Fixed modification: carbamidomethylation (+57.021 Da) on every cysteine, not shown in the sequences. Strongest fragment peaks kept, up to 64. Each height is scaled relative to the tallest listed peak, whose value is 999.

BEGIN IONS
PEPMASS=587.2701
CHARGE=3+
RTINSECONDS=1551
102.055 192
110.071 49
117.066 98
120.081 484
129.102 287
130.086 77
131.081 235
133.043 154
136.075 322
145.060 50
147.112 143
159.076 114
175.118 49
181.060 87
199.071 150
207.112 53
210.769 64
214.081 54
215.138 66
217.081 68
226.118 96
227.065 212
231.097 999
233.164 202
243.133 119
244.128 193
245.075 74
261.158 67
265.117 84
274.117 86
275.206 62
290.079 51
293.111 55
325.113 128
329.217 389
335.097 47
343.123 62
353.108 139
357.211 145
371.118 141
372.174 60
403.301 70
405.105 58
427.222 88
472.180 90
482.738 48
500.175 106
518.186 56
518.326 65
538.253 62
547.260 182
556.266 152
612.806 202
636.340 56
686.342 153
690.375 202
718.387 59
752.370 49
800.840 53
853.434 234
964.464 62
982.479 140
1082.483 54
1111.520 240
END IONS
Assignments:
147.112,y1
275.206,y2
403.301,y3
518.326,y4
690.375,y6
853.434,y7
427.222,y7 2+
982.479,y8
1111.520,y9
556.266,y9 2+
612.806,y10 2+
686.342,y11 2+
245.075,b2
129.102,y1-H2O
130.086,y1-NH3
964.464,y8-H2O
482.738,y8-H2O 2+
547.260,y9-H2O 2+
227.065,b2-H2O
371.118,b4-H2O
518.186,b5-H2O
102.055,a1
217.081,a2
117.066,int(GS-CO)
145.060,int(GS)
215.138,int(IE-CO)
233.164,int(FI-CO)
243.133,int(IE)
244.128,int(DK)
261.158,int(FI)
265.117,int(EY-CO)
293.111,int(EY)
372.174,int(IEE)
120.081,imm. F
136.075,imm. Y
Peptide candidates:
#1 EDGSFIEEYGDDKKK: 99%
Modified residues: none
Formula: C76H114N18O30
Precursor mass error: -3.6 ppm
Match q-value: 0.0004
Protein: Fibronectin type III domain-containing protein-like (LOC116286544, A0A6P8GZP3)
Precursor neutral mass: 1758.788 Da

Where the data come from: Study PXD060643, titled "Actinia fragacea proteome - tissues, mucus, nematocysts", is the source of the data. The sample derives from Actinia fragacea. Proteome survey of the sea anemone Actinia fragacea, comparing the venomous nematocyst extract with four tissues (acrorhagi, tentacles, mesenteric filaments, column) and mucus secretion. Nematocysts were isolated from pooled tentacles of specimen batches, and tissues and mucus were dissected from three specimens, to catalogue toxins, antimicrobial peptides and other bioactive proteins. For digestion, trypsin was used. Instrument used: Q Exactive HF. Fragmentation used: HCD.